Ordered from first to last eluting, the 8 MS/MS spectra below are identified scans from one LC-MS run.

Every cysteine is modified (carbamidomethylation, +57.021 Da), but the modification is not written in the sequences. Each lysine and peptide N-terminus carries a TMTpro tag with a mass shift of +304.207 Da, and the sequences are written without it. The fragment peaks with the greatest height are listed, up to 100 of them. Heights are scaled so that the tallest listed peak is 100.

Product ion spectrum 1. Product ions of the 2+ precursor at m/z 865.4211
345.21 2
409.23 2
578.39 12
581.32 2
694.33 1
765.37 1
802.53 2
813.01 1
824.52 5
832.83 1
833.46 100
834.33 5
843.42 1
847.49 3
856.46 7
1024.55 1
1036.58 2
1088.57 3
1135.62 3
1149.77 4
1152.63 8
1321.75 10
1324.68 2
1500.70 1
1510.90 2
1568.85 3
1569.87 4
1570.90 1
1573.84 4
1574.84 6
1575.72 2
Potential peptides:
* TGDQGTTALGDM(+15.99)SR: 99%
Molecular formula: C62[13C]7H117N19[15N]2O28S
Error: +0.2 ppm
Observed mass: 1728.828 Da
Order taken from the database: G2-D3, G5-A8, G10-D11, M12-R14
Interpreted peaks: 409.23 -> y3 | 578.39 -> b3 | 581.32 -> y5 | 694.33 -> y6 | 847.49 -> b6-NH3 | 856.46 -> p-H2O++ | 1024.55 -> y10 | 1036.58 -> b8 | 1135.62 -> y11-NH3 | 1149.77 -> b9 | 1152.63 -> y11 | 1321.75 -> b11 | 1324.68 -> y13

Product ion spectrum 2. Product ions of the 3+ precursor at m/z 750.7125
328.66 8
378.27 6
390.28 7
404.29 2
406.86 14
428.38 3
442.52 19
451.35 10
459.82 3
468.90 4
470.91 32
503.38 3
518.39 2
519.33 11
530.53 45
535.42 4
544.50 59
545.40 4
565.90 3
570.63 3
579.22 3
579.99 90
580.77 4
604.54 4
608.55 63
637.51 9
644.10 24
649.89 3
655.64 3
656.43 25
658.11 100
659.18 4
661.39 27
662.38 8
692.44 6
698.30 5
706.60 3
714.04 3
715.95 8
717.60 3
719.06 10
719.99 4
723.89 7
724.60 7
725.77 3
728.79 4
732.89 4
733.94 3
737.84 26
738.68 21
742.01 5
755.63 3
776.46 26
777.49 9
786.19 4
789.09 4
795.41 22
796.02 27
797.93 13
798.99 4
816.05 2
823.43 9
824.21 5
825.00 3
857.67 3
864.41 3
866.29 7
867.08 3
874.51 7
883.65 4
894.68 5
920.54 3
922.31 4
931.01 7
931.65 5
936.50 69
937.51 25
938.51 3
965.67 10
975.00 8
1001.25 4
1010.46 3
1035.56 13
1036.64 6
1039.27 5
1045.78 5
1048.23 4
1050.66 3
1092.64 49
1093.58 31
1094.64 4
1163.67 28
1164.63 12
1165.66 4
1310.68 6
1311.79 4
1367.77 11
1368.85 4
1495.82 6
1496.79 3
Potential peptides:
* VDHVGAGFAGVCDGTLSAGR: 99%
Molecular formula: C89[13C]7H153N27[15N]2O31S
Error: -1.2 ppm
Organism: Streptomyces venezuelae
Observed mass: 2249.116 Da
Order taken from the database: S17-R20
Interpreted peaks: 328.66 -> b3++ | 390.28 -> y4 | 404.29 -> b1 | 406.86 -> b5++ | 442.52 -> b6++ | 470.91 -> b7++ | 503.38 -> y5 | 518.39 -> y10++ | 519.33 -> b2 | 544.50 -> b8++ | 579.99 -> b9++ | 604.54 -> y6 | 608.55 -> b10++ | 656.43 -> b3 | 658.11 -> b11++ | 661.39 -> y7 | 662.38 -> y7 isotope | 737.84 -> b12++ | 755.63 -> b4 | 776.46 -> y8 | 777.49 -> y8 isotope | 795.41 -> b13++ | 797.93 -> y17++ | 874.51 -> b15++ | 883.65 -> b6 | 931.01 -> b16++ | 936.50 -> y9 | 937.51 -> y9 isotope | 965.67 -> b17-H2O++ | 1035.56 -> y10 | 1036.64 -> y10 isotope | 1092.64 -> y11 | 1093.58 -> y11 isotope | 1163.67 -> y12 | 1164.63 -> y12 isotope | 1310.68 -> y13 | 1311.79 -> y13 isotope | 1367.77 -> y14 | 1368.85 -> y14 isotope | 1495.82 -> y16 | 1496.79 -> y16 isotope

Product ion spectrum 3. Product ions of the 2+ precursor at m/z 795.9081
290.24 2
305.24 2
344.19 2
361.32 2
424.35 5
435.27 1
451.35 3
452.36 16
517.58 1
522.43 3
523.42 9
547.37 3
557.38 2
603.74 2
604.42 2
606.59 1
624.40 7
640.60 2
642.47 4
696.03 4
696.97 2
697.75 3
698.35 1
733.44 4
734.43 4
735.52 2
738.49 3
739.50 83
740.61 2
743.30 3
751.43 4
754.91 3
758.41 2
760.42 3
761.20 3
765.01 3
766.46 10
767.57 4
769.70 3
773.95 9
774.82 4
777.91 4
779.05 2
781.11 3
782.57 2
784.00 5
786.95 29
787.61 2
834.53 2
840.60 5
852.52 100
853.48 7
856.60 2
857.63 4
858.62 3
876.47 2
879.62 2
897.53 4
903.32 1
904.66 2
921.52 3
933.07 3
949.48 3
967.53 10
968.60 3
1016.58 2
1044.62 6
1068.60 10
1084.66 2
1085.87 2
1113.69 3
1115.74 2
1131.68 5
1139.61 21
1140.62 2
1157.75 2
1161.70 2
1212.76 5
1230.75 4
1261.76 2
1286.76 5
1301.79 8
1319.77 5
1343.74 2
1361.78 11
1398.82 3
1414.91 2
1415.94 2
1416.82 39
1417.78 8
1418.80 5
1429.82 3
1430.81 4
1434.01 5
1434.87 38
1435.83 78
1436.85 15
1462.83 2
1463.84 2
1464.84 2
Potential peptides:
* FATDTGYAVADR: 99%
Molecular formula: C64[13C]7H108N16[15N]2O23
Error: +0.4 ppm
Organism: Streptomyces venezuelae
Observed mass: 1589.802 Da
Order taken from the database: Y7-A8
Interpreted peaks: 290.24 -> y2 | 361.32 -> y3 | 424.35 -> a1 | 452.36 -> b1 | 523.42 -> b2 | 624.40 -> b3 | 733.44 -> y7-H2O | 739.50 -> b4 | 740.61 -> b4 isotope | 751.43 -> y7 | 786.95 -> p-H2O++ | 840.60 -> b5 | 852.52 -> y8 | 853.48 -> y8 isotope | 897.53 -> b6 | 949.48 -> y9-H2O | 967.53 -> y9 | 968.60 -> y9 isotope | 1068.60 -> y10 | 1113.69 -> b8-H2O | 1131.68 -> b8 | 1139.61 -> y11 | 1140.62 -> y11 isotope | 1212.76 -> b9-H2O | 1230.75 -> b9 | 1301.79 -> b10 | 1398.82 -> b11-H2O | 1416.82 -> b11 | 1417.78 -> b11 isotope

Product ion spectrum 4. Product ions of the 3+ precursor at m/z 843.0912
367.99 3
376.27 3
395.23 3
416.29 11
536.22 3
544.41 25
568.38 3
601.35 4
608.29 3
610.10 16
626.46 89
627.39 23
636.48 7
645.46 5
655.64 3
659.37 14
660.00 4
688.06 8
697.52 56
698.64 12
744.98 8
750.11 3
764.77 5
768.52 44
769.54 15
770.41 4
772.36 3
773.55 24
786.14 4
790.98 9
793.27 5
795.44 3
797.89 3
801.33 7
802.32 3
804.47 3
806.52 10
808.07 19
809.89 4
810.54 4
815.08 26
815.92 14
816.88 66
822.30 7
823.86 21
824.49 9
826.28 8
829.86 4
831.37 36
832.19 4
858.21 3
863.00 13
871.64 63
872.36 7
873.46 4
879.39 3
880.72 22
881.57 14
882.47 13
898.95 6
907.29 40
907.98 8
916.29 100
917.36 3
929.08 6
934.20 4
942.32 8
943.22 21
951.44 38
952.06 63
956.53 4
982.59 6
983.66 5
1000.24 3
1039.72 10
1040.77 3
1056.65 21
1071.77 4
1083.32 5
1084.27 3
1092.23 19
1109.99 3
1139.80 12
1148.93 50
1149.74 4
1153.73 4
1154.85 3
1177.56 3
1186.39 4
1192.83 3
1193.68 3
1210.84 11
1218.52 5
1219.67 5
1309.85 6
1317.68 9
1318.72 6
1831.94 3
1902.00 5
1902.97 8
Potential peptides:
* AGDM(+15.99)FNDM(+15.99)VGNGTLAAPLAIGR: 99%
Molecular formula: C101[13C]7H176N28[15N]2O35S2
Error: -0.5 ppm
Organism: Streptomyces venezuelae
Observed mass: 2526.252 Da
Order taken from the database: G2-N6, D7-M8, G21-R22
Interpreted peaks: 376.27 -> b1 | 416.29 -> y4 | 610.10 -> b8++ | 626.46 -> y6 | 627.39 -> y6 isotope | 655.64 -> y14++ | 659.37 -> b9++ | 697.52 -> y7 | 698.64 -> y7 isotope | 744.98 -> b11++ | 768.52 -> y8 | 769.54 -> y8 isotope | 773.55 -> b12++ | 815.08 -> b13-H2O++ | 823.86 -> b13++ | 871.64 -> b14-H2O++ | 880.72 -> b14++ | 907.29 -> b15-H2O++ | 916.29 -> b15++ | 951.44 -> b16++ | 956.53 -> b6 | 982.59 -> y10 | 983.66 -> y10 isotope | 1000.24 -> b17++ | 1039.72 -> y11 | 1040.77 -> y11 isotope | 1056.65 -> b18++ | 1092.23 -> b19++ | 1139.80 -> b20-H2O++ | 1148.93 -> b20++ | 1153.73 -> y12 | 1154.85 -> y12 isotope | 1210.84 -> y13 | 1218.52 -> b8 | 1309.85 -> y14 | 1317.68 -> b9 | 1318.72 -> b9 isotope | 1902.00 -> b16

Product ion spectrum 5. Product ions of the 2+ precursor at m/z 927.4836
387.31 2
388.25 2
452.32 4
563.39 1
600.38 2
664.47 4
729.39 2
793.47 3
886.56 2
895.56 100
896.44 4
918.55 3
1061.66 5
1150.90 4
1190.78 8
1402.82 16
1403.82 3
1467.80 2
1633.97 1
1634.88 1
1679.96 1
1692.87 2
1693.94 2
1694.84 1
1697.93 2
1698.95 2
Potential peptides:
* M(+15.99)PDEPITFTDLVR: 90%
Molecular formula: C76[13C]7H133N17[15N]2O26S
Error: -2.1 ppm
Organism: Streptomyces venezuelae
Observed mass: 1852.953 Da
Order taken from the database: P2-D3, P5-D10, L11-V12
Interpreted peaks: 387.31 -> y3 | 452.32 -> b1 | 664.47 -> b3 | 793.47 -> b4 | 918.55 -> p-H2O++ | 1061.66 -> y9 | 1190.78 -> y10 | 1402.82 -> y12 | 1403.82 -> y12 isotope | 1467.80 -> b10 | 1679.96 -> b12

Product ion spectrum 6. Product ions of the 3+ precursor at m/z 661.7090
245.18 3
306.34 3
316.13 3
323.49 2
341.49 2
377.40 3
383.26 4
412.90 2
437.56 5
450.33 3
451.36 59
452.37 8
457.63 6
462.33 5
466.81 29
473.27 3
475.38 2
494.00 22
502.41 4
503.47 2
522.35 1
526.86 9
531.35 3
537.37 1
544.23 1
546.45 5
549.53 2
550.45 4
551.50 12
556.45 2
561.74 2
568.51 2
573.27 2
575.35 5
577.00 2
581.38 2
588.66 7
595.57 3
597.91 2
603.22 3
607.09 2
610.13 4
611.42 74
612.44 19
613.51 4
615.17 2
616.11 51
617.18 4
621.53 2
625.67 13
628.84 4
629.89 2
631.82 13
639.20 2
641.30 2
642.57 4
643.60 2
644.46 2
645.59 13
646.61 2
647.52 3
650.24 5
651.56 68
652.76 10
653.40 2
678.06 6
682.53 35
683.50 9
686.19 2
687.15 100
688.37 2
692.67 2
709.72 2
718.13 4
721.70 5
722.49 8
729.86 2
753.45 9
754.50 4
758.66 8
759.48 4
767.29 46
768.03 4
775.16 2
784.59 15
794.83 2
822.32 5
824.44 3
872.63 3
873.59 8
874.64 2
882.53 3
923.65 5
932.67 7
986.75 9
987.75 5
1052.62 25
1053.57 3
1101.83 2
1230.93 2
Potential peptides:
* AVAVLDLDEAACK: 85%
* AVAVIDLDEAACK: 15%
These differ only by I and L, which have the same mass.
Molecular formula: C74[13C]14H149N17[15N]4O27S
Error: +2.4 ppm
Observed mass: 1982.105 Da
Order taken from the database: A1-A3
Interpreted peaks (top candidate): 437.56 -> b6++ | 451.36 -> y1 | 452.37 -> y1 isotope | 494.00 -> b7++ | 546.45 -> b3 | 551.50 -> b8++ | 611.42 -> y2 | 612.44 -> y2 isotope | 616.11 -> b9++ | 645.59 -> b4 | 646.61 -> b4 isotope | 651.56 -> b10++ | 682.53 -> y3 | 683.50 -> y3 isotope | 687.15 -> b11++ | 753.45 -> y4 | 754.50 -> y4 isotope | 758.66 -> b5 | 759.48 -> b5 isotope | 767.29 -> b12++ | 873.59 -> b6 | 874.64 -> b6 isotope | 882.53 -> y5 | 986.75 -> b7 | 987.75 -> b7 isotope | 1101.83 -> b8 | 1230.93 -> b9

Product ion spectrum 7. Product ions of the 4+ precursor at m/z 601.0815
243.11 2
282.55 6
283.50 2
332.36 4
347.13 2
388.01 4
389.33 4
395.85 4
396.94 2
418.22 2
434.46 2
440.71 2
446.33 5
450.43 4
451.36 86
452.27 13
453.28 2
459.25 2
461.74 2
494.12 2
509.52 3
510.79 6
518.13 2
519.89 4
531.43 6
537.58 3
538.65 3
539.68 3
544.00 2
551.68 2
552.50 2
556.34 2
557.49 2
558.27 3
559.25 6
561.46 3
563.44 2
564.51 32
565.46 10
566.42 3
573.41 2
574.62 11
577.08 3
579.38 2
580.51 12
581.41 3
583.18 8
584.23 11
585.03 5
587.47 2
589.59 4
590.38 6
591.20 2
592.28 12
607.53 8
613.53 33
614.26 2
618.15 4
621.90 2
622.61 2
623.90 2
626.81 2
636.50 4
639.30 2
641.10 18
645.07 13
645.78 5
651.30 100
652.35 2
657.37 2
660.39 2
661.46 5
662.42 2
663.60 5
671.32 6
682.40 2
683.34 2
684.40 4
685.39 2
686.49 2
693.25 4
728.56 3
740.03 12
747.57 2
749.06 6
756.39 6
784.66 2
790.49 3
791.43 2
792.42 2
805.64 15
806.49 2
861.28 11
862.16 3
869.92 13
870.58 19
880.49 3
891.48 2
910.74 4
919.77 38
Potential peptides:
* EGVAETM(+15.99)EISELEVLK: 99%
Molecular formula: C92[13C]14H179N19[15N]4O36S
Error: +0.6 ppm
Organism: Streptomyces venezuelae
Observed mass: 2400.297 Da
Order taken from the database: E1-V3, M7-E8, S10-L12
Interpreted peaks: 451.36 -> y1 | 452.27 -> y1 isotope | 564.51 -> y2 | 565.46 -> y2 isotope | 584.23 -> b8++ | 590.38 -> b3 | 591.20 -> b3 isotope | 641.10 -> b9++ | 661.46 -> b4 | 662.42 -> b4 isotope | 663.60 -> y3 | 740.03 -> b11-H2O++ | 790.49 -> b5 | 791.43 -> b5 isotope | 805.64 -> b12++ | 869.92 -> b13++ | 891.48 -> b6 | 919.77 -> b14++

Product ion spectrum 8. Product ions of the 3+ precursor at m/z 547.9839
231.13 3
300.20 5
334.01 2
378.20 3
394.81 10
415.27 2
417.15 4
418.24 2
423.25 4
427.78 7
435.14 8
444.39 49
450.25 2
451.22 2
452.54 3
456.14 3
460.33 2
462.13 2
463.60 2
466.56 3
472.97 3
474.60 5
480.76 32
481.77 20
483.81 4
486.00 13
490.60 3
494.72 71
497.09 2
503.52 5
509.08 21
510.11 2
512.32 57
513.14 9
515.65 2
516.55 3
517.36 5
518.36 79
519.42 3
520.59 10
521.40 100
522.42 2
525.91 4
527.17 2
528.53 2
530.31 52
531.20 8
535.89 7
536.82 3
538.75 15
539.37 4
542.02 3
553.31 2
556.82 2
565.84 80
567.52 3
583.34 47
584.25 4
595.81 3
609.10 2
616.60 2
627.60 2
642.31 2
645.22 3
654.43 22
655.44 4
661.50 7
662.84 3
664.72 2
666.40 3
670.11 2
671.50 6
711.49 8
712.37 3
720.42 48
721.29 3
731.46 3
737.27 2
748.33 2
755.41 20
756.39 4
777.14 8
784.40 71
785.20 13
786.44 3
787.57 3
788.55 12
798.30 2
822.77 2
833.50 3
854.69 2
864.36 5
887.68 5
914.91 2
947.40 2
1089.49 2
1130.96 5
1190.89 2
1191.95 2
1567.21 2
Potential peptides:
* LAELGVTAAPDPLA: 99%
Molecular formula: C68[13C]7H125N15[15N]2O23
Error: -0.7 ppm
Organism: Streptomyces venezuelae
Observed mass: 1640.930 Da
Order taken from the database: L1-L4
Interpreted peaks: 300.20 -> y3 | 394.81 -> b5++ | 415.27 -> y4 | 444.39 -> b6++ | 486.00 -> b7-H2O++ | 494.72 -> b7++ | 512.32 -> y5 | 513.14 -> y5 isotope | 521.40 -> b8-H2O++ | 530.31 -> b8++ | 565.84 -> b9++ | 583.34 -> y6 | 584.25 -> y6 isotope | 654.43 -> y7 | 655.44 -> y7 isotope | 711.49 -> b12-H2O++ | 720.42 -> b12++ | 731.46 -> b4 | 755.41 -> y8 | 756.39 -> y8 isotope | 777.14 -> b13++ | 788.55 -> b5 | 887.68 -> b6

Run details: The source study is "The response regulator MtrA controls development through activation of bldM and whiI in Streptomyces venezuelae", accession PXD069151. The sample material stems from Streptomyces venezuelae. Mycelium from 5-day agar colonies lysed (SDS, French press, boiling), methanol/chloroform precipitated, trypsin digested, TMT16plex (12 channels) labelled, pooled, high-pH reversed-phase fractionated, analysed on Orbitrap Eclipse with RTS. Recorded for this sample: strain: NRRL B-65442; material: mycelium from agar colonies; time: 5 days; mixed channels: wild type and mtrA deletion, each on MYM agar and R2YE agar; genome: NZ_CP018074.1. The digesting enzyme was trypsin. Note that the data were acquired on Orbitrap Eclipse with CID fragmentation. MS2 resolution: low (0.5 m/z tolerance).